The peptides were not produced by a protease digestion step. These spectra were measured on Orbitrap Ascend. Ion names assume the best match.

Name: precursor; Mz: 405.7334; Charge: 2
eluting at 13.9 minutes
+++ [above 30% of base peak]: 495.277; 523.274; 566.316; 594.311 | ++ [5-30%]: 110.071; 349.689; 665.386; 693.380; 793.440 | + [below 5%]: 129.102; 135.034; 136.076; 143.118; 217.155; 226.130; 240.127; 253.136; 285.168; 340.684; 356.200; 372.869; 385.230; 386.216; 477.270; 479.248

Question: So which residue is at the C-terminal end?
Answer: That is valine (V).

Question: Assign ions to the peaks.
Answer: {"217.155": "y(2) +VV", "285.168": "b(3) +GRA", "386.216": "b(4) +T", "523.274": "b(5) +H", "594.311": "b(6) +A", "693.380": "b(7) +V", "253.136": "b(5)-H2O(2+)", "495.277": "a(5)", "566.316": "a(6)", "665.386": "a(7)", "110.071": "Imm-H"}

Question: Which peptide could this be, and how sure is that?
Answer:
* GRATHAVV - confident, 99%

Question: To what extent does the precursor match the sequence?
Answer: The error is +1.8 ppm relative to the theoretical m/z of 405.7327.